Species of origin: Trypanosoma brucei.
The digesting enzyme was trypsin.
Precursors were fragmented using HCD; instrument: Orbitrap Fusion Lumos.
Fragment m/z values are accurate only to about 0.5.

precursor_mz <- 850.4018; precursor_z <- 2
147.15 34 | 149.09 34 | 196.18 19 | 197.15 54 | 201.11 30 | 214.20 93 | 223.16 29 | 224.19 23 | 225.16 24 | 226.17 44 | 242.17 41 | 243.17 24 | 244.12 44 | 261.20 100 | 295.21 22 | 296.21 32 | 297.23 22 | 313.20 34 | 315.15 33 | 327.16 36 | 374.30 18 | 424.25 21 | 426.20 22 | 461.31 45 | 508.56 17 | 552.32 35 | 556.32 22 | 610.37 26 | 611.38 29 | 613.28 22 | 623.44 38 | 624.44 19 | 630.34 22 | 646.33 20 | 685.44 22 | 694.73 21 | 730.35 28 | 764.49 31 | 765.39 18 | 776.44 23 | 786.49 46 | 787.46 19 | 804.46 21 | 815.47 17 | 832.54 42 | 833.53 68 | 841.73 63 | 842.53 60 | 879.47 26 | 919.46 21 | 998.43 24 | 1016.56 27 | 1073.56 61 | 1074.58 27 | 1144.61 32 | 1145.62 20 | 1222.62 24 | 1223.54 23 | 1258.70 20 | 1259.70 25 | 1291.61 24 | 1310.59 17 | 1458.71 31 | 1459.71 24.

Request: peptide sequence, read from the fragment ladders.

Precursor m/z 850.4018 at 2+ works out to 1698.789 Da neutral mass.

Beginning at water plus a proton (19.018), read the y ions from the C-terminus:
y1 147.15: +128.13 = K/Q
y2 261.20: +114.05 = N
y3 374.30: +113.10 = L/I
y4 461.31: +87.01 = S
y 764.49: +303.18 = a gap that fits F + R, or M(+15.99) + R (order open)
y 879.47: +114.98 = D
y 1016.56: +137.09 = H
y 1073.56: +57.00 = G
y 1144.61: +71.05 = A
y 1258.70: +114.09 = N
y 1458.71: +200.01 = a gap that fits A + E, or L/I + S, or T + V (order open)
Interval from the last y ion to the full peptide (MH+): 241.09 = a gap that fits K/Q + L/I (order open)

The b ions, taken from the N-terminus, build up from a proton (1.007):
b2 242.17: +241.16 = a gap that fits K/Q + L/I (order open)
b3 313.20: +71.03 = A
b5 556.32: +243.12 = a gap that fits D + K/Q, or E + N, or G + W, or R + S (order open)

Between the cleavages of b 313.20 and y 1258.70, by the precursor mass: 128.90 = E

Together the steps give [241.16 Da]AENAGHD[303.18 Da]SLN(K/Q), with each open stretch written as its mass. Any L could be I.

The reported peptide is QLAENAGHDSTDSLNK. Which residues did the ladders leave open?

241.16 = QL (calculated 241.143)
303.18 = STD (calculated 303.107)
Peptide mass: 1698.781 Da (calculated).

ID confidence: 0.99
Identified fragments:
m/z 147.15: y1
m/z 214.20: a2
m/z 225.16: b2-NH3
m/z 242.17: b2
m/z 244.12: y2-NH3
m/z 261.20: y2
m/z 295.21: b3-H2O
m/z 296.21: b3-NH3
m/z 313.20: b3
m/z 374.30: y3
m/z 424.25: b4-H2O
m/z 461.31: y4
m/z 556.32: b5
m/z 610.37: b6-NH3
m/z 685.44: y13-H2O^2
m/z 764.49: y7
m/z 765.39: y7 isotope
m/z 786.49: y15^2
m/z 804.46: b8-NH3
m/z 841.73: precursor-H2O^2
m/z 879.47: y8
m/z 919.46: b9-NH3
m/z 998.43: y9-H2O
m/z 1016.56: y9
m/z 1073.56: y10
m/z 1074.58: y10 isotope
m/z 1144.61: y11
m/z 1145.62: y11 isotope
m/z 1222.62: b12-NH3
m/z 1223.54: b12-NH3 isotope
m/z 1258.70: y12
m/z 1458.71: y14
m/z 1459.71: y14 isotope